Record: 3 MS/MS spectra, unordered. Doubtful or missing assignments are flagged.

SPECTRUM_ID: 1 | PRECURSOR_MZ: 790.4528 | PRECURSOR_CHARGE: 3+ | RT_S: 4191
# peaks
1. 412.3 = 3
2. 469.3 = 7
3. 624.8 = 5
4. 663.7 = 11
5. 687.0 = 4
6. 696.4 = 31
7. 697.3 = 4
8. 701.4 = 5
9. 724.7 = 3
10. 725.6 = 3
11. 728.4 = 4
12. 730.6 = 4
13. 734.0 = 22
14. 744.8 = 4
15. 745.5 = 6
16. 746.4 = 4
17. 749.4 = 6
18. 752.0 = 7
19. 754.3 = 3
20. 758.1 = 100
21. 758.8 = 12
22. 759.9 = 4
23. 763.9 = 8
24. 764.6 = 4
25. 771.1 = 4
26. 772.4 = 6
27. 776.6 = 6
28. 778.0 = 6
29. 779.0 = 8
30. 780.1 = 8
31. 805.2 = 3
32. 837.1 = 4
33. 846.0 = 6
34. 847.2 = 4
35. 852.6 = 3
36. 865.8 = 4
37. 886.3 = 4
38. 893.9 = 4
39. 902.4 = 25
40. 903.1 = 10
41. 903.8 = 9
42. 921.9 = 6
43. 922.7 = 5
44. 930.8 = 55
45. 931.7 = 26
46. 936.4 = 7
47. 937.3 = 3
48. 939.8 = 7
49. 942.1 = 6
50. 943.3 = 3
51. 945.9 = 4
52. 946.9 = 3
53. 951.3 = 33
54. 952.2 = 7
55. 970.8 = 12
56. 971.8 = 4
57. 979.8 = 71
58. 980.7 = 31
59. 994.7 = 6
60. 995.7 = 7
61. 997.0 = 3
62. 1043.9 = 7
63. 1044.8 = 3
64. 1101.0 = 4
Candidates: {"VAIKGPLTTPVGGGIRS(ph)LNVALR": "65%"}
Assigned peaks:
mz,ion
412.3,b4+
469.3,b5+
663.7,y20-H3PO4+++
696.4,y13++ or y20+++
734.0,y21+++
758.1,precursor-H3PO4+++
846.0,y16++
902.4,y17++ or y18-H3PO4++
930.8,y19-H3PO4++
951.3,y18++
970.8,y19-H2O++ or y19-NH3++
979.8,y19++

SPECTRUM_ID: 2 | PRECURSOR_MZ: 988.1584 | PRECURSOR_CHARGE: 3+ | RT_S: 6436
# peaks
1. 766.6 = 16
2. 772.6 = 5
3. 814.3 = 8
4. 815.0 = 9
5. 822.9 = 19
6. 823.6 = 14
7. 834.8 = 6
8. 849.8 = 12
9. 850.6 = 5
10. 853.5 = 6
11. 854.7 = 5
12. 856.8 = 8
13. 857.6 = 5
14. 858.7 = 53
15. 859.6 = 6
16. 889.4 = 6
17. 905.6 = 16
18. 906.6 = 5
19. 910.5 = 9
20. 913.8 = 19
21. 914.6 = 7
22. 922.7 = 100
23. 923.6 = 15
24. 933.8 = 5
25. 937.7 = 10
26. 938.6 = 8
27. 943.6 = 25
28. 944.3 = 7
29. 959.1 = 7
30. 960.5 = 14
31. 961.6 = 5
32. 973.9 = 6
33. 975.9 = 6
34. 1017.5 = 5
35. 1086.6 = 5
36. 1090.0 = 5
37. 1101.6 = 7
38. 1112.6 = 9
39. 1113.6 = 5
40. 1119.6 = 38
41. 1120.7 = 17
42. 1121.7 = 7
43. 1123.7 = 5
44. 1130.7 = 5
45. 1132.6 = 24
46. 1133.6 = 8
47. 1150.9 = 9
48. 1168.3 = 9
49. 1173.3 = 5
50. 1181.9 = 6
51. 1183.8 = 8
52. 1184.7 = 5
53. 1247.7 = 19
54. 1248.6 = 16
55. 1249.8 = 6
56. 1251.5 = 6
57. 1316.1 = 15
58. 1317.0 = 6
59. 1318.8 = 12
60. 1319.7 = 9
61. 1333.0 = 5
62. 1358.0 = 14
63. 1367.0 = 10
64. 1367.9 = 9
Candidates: {"NTNFEDAKVLAEQALAQPTTDELMTLV": "90%"}
Assigned peaks:
mz,ion
766.6,b14++
822.9,b15++
858.7,b16++
922.7,b17++
1101.6,y10-H2O+
1119.6,y10+
1120.7,y10+ isotope
1132.6,b10+
1133.6,b10+ isotope
1247.7,y11+
1248.6,y11+ isotope
1316.1,b24++
1318.8,y12+
1319.7,y12+ isotope
1367.0,b25++

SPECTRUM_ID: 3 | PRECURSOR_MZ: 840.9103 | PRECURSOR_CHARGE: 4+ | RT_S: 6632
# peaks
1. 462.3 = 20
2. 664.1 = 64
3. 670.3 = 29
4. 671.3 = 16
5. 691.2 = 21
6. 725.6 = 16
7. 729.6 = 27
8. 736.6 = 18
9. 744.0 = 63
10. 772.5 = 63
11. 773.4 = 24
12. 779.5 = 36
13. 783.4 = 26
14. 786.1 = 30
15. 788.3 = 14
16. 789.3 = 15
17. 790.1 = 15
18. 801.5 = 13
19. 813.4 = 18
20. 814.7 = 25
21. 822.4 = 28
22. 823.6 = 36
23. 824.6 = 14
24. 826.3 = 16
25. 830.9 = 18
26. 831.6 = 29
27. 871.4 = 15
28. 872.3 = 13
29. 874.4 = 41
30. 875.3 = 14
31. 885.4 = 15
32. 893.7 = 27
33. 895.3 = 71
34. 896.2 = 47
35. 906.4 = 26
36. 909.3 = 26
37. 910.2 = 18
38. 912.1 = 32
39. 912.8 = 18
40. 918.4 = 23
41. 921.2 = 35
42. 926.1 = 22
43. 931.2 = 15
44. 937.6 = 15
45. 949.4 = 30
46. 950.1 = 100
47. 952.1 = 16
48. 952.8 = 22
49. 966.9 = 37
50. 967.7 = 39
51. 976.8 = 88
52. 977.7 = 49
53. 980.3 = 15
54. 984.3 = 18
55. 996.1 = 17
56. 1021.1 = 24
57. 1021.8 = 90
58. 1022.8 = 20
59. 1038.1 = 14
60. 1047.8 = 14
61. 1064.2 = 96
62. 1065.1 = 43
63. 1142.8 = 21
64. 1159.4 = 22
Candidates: {"AVETLILDEADRMLDMGFAQDIEHIAGETR via the M+1 peak": "90%"}
Assigned peaks:
mz,ion
462.3,y4+
664.1,b12++
729.6,b13++
744.0,y13++
772.5,y14++
783.4,y7+
786.1,b14++
874.4,y23+++
895.3,y16++
912.1,y24+++ or y8+
937.6,b17++
952.1,y17++
966.9,b26+++
1021.1,y27+++
1064.2,y28+++

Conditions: Enzyme: trypsin. Fragmentation was carried out by CID, with LTQ Orbitrap Elite as the instrument. The fragment scans are low resolution (about ±0.5 m/z).